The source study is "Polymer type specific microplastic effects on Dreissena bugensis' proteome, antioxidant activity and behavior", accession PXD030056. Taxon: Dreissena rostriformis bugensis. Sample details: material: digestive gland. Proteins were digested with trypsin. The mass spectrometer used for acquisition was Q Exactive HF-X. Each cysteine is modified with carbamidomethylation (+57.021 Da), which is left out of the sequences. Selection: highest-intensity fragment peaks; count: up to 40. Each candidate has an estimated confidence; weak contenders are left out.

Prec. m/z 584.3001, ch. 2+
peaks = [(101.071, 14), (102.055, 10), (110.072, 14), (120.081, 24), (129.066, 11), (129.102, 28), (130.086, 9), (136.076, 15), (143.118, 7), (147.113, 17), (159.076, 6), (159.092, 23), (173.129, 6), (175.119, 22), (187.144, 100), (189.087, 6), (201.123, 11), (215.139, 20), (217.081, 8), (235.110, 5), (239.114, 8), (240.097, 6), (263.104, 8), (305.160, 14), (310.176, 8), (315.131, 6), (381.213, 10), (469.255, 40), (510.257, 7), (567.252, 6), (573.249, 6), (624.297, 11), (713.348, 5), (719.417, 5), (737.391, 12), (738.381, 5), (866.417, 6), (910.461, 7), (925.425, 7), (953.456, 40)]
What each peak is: 102.055 = Imm-E; 129.102 = y1-H2O; 130.086 = y1-NH3; 136.076 = Imm-Y; 147.113 = y1; 173.129 = int LS-CO; 187.144 = a2; 189.087 = int SE-CO; 201.123 = int LS; 215.139 = b2; 217.081 = int SE; 235.110 = int AY; 310.176 = y2; 315.131 = int NEA; 381.213 = y3; 510.257 = y4; 624.297 = y5; 866.417 = y7; 953.456 = y8
Top hit: TLSELNEAYK, 99%
Modifications: none
Monoisotopic mass: 1166.5819 Da
Bond coverage: 7 of 9
From protein: 2-oxo-4-hydroxy-4-carboxy-5-ureidoimidazoline decarboxylase (DPMN_123079, A0A9D4JR63)
Order taken from the database: T1-L2, E4-L5